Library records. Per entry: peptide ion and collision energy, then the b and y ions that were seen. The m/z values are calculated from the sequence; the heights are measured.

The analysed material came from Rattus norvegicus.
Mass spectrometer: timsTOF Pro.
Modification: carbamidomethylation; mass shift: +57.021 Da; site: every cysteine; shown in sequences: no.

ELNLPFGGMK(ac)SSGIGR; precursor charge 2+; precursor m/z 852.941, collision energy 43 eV
{232.140, 10} = y2
{243.134, 33} = b2
{357.177, 100} = b3
{402.246, 29} = y4
{470.261, 41} = b4
{489.278, 26} = y5
{567.314, 22} = b5
{576.310, 19} = y6
{714.382, 23} = b6
{746.416, 43} = y7
{771.404, 14} = b7
{828.425, 20} = b8
{877.456, 16} = y8
{934.477, 46} = y9
{959.466, 13} = b9
{991.499, 23} = y10
{1129.571, 17} = b10
{1138.567, 14} = y11
{1216.603, 7} = b11
{1235.620, 42} = y12
{1348.704, 14} = y13
{1462.747, 14} = y14

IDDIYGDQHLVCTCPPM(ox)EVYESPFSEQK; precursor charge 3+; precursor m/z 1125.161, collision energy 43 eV
{275.171, 60} = y2
{491.246, 64} = y4
{607.290, 90} = y10(2+)
{620.293, 38} = b5
{735.367, 39} = y6
{822.399, 10} = y7
{842.382, 77} = y14(2+)
{845.864, 45} = b14(2+)
{894.390, 56} = b15(2+)
{922.398, 100} = y15(2+)
{951.442, 47} = y8
{972.921, 41} = y16(2+)
{1052.937, 68} = y17(2+)
{1102.471, 78} = y18(2+)
{1130.490, 75} = b19(2+)
{1159.013, 46} = y19(2+)
{1170.543, 36} = b10
{1212.021, 31} = b20(2+)
{1213.573, 10} = y10
{1227.542, 62} = y20(2+)
{1276.543, 19} = b21(2+)
{1429.642, 36} = b12

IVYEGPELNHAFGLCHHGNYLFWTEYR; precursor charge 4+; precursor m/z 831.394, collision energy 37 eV
{213.160, 100} = b2
{505.266, 49} = b4
{568.273, 29} = y4
{754.352, 39} = y5
{811.879, 87} = y12(2+)
{901.420, 35} = y6
{1014.504, 14} = y7
{1050.481, 32} = y16(2+)
{1211.573, 56} = b21(2+)
{1348.632, 44} = y10

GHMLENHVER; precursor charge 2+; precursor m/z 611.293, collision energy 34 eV
{195.088, 29} = b2
{304.162, 10} = y2
{326.128, 39} = b3
{403.230, 10} = y3
{439.212, 25} = b4
{540.289, 55} = y4
{568.255, 33} = b5
{654.332, 66} = y5
{682.298, 18} = b6
{783.374, 100} = y6
{819.357, 10} = b7
{896.458, 100} = y7
{918.425, 15} = b8
{1027.499, 94} = y8
{1047.468, 6} = b9

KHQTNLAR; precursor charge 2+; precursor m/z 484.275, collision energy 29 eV
{359.240, 96} = y3
{394.220, 67} = b3
{574.331, 69} = y5
{609.310, 83} = b5
{702.389, 100} = y6
{722.394, 46} = b6
{793.432, 55} = b7
{839.448, 59} = y7

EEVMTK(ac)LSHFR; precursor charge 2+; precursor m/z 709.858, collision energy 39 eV
{259.092, 49} = b2
{322.187, 33} = y2
{358.161, 62} = b3
{459.246, 63} = y3
{489.201, 54} = b4
{546.278, 93} = y4
{590.249, 15} = b5
{659.362, 93} = y5
{760.355, 10} = b6
{829.468, 47} = y6
{873.439, 16} = b7
{930.516, 100} = y7
{960.471, 5} = b8
{1061.556, 75} = y8
{1097.530, 14} = b9
{1160.625, 18} = y9
{1244.598, 2} = b10
{1289.667, 11} = y10